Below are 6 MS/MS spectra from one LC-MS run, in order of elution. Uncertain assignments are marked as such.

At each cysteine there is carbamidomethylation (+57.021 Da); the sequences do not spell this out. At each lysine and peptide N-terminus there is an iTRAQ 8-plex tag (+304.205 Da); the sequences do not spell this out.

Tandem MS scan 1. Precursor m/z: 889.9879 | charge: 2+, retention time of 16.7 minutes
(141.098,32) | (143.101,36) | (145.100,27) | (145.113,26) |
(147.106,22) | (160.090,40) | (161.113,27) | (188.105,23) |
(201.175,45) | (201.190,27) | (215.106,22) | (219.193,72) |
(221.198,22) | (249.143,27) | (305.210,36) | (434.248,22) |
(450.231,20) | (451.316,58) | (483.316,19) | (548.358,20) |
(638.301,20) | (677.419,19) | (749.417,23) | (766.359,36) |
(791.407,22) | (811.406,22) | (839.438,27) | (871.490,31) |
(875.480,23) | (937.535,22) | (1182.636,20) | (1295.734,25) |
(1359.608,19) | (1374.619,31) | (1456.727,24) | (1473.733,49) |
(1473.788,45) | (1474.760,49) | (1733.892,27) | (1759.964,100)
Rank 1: no reliable match

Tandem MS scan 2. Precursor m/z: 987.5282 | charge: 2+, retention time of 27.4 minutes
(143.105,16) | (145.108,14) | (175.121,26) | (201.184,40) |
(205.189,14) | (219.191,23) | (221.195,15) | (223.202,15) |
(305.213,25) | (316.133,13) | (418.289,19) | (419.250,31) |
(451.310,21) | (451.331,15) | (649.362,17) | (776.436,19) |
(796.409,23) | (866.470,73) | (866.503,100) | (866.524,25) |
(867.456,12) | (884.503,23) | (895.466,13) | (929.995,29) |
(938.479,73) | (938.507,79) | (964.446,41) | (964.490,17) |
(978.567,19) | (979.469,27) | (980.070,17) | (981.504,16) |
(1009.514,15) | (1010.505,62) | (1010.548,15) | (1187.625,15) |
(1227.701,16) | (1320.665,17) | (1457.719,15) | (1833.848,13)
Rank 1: unassigned

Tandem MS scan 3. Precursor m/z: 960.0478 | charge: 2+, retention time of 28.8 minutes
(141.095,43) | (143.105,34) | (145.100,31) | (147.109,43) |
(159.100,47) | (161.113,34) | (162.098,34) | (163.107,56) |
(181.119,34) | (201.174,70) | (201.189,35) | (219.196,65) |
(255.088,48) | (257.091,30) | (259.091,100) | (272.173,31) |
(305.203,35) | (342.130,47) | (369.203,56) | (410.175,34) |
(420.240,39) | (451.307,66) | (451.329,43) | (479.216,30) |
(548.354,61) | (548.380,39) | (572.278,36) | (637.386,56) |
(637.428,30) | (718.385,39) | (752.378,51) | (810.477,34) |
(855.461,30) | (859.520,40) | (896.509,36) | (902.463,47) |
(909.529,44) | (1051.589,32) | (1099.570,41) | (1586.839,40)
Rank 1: no confident match

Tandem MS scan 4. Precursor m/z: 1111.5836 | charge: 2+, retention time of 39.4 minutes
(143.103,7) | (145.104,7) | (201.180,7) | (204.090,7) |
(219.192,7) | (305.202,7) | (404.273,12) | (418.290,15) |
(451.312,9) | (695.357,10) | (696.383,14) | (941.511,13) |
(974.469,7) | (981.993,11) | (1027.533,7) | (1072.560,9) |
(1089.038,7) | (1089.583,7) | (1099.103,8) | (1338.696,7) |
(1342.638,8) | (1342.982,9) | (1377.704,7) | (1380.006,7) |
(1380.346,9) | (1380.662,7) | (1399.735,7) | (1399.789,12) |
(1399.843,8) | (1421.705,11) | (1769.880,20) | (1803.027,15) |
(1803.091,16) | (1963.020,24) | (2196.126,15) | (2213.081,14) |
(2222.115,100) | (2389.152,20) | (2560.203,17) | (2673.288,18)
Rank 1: unassigned

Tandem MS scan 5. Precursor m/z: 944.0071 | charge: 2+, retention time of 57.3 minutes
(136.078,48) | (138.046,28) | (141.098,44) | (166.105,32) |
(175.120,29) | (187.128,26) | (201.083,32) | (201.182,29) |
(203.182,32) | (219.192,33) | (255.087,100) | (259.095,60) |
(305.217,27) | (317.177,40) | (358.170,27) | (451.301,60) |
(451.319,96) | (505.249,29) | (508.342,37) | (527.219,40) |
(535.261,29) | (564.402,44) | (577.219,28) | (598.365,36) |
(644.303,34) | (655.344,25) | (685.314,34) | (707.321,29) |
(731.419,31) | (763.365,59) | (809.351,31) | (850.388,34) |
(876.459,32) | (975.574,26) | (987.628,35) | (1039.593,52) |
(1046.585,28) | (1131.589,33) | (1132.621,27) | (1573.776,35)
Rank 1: DDEENRLLM(ox)K - low, 40%
Matched peaks:
* 451.319 = y1
* 535.261 = b2
* 598.365 = y2

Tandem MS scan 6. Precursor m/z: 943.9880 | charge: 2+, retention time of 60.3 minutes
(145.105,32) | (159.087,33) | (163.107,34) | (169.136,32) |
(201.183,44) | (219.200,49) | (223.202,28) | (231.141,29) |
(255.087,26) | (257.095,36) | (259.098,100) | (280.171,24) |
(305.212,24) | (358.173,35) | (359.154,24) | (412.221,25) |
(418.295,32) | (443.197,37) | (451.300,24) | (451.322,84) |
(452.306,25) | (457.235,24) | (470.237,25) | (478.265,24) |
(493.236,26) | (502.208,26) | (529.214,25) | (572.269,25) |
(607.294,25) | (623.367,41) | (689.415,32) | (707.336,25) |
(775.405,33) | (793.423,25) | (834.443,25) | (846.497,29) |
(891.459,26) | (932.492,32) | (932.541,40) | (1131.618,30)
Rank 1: unknown

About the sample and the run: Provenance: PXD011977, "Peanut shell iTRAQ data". The sample material stems from Arachis hypogaea. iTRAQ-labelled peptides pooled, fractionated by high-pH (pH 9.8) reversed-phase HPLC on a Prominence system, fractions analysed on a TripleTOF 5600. The proteins had been digested by trypsin. Source instrument: TripleTOF 5600.